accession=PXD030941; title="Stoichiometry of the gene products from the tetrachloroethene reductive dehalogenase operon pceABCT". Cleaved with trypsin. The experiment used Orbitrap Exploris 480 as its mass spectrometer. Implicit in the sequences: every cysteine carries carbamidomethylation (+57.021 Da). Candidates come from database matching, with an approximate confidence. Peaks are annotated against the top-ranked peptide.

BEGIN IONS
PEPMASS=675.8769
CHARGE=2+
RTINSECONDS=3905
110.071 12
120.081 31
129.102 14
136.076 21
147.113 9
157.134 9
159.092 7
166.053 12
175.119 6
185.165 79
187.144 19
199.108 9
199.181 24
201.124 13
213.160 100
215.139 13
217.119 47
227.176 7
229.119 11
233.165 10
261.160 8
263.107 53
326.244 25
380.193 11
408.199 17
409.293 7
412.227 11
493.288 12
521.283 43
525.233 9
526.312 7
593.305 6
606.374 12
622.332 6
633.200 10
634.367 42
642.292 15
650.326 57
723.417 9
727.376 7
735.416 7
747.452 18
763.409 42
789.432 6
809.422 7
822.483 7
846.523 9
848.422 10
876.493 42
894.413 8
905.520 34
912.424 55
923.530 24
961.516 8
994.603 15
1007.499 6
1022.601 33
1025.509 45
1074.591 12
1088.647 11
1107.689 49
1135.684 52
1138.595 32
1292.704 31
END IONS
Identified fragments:
y1 +M[+15.9949] 166.053
y2 +P 263.107
y5 +HIE 642.292
y8 +GNV 912.424
y9 +I 1025.509
y10 +I 1138.595
b2 +LV 213.160
b3 +I 326.244
b8 846.523
b10 +IE 1088.647
y2-64 199.108
y8-64 848.422
y8-18 894.413
y9-64 961.516
y9-18 1007.499
y10-64 1074.591
a2 185.165
int HIE 380.193
int GNVH 408.199
Imm-H 110.071
Proposed sequence: LVIIGNVHIEPM[+15.9949] - confident
Modified residues: oxidation on M12 | Formula: C61H103N15O17S | Mass error: +1.1 ppm | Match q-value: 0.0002 | Measured neutral mass: 1349.739 Da | Peptide ends: one end was not made by the enzyme